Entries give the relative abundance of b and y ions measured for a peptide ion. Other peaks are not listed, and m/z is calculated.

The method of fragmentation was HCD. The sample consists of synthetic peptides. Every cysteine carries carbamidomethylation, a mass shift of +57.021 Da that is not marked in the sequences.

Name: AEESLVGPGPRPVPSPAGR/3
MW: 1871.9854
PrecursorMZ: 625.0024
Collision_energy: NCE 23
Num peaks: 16
201.087 240 b2+
330.130 80 b3+
417.162 50 b4+
517.299 10 y10++
530.246 110 b5+
545.809 10 y11++
584.315 50 y6+
594.336 270 y12++
622.847 999 y13++
629.314 110 b6+
645.346 10 b13++
672.381 759 y14++
686.336 40 b7+
728.923 160 y15++
772.439 320 y16++
836.960 400 y17++

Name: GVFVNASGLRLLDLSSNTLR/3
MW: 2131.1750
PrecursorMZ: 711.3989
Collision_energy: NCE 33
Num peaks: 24
157.097 70 b2+
175.119 120 y1+
288.203 20 y2+
304.166 240 b3+
403.234 10 b4+
503.294 10 y4+
588.314 10 b6+
590.326 40 y5+
644.373 30 y11++
677.358 90 y6+
700.915 20 y12++
729.425 100 y13++
772.941 280 y14++
790.442 260 y7+
808.460 310 y15++
845.452 20 b9+
865.481 999 y16++
905.469 100 y8+
915.016 390 y17++
979.539 20 b19++
988.550 320 y18++
1001.553 10 b10+
1018.553 60 y9+
1131.637 30 y10+

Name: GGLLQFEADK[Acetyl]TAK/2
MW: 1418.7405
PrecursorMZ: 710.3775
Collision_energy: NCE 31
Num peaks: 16
147.113 40 y1+
218.150 50 y2+
228.134 729 b3+
319.198 110 y3+
341.218 170 b4+
469.277 40 b5+
489.303 180 y4+
540.272 20 y9++
596.814 10 y10++
604.330 160 y5+
616.345 30 b6+
675.367 290 y6+
804.410 430 y7+
951.478 999 y8+
1079.537 420 y9+
1192.621 90 y10+